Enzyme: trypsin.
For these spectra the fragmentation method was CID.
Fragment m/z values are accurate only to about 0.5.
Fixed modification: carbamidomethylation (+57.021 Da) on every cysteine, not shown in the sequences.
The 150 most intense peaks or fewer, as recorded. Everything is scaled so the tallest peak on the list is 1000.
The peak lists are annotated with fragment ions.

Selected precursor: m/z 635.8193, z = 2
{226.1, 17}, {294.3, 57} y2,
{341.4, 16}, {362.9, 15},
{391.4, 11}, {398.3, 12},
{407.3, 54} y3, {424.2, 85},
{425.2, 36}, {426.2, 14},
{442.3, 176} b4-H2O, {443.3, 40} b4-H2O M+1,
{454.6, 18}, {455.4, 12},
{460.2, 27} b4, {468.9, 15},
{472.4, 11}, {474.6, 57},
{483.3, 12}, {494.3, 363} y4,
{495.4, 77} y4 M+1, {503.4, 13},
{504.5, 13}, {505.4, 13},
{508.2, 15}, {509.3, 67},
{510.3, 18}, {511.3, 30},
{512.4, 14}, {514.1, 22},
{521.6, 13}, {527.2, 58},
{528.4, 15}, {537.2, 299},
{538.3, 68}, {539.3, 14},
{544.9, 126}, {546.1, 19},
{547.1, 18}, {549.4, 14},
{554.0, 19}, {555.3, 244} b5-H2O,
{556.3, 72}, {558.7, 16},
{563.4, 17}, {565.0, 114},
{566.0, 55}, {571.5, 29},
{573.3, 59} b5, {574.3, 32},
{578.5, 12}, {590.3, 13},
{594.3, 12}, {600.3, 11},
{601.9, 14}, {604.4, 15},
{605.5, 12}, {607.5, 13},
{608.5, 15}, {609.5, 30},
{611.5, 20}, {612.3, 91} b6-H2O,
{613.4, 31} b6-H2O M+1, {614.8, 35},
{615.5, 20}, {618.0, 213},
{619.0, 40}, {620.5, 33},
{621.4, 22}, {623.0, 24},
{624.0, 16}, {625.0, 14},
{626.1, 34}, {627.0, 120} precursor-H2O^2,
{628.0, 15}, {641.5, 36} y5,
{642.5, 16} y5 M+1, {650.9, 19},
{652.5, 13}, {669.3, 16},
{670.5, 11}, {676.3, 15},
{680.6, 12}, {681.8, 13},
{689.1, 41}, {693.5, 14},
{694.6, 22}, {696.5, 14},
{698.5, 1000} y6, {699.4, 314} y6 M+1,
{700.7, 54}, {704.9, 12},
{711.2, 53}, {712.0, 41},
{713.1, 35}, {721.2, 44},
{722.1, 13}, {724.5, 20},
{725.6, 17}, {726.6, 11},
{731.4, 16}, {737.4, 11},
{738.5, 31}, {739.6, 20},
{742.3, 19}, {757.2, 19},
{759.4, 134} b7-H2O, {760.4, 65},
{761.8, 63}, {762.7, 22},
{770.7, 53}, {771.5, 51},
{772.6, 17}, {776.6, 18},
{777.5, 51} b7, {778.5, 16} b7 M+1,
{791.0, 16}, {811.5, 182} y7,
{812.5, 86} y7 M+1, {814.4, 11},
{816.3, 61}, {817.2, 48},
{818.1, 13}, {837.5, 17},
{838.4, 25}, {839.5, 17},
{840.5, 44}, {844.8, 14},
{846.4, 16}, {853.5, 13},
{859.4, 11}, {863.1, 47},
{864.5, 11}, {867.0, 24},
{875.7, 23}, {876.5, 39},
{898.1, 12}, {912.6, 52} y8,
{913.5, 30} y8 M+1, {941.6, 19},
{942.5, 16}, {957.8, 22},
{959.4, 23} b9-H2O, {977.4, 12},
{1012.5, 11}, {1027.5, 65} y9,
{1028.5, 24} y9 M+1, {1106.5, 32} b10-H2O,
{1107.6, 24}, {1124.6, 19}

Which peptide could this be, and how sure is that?
ENDTIGFSIFK, almost certain, 99%

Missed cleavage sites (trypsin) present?
No site was missed.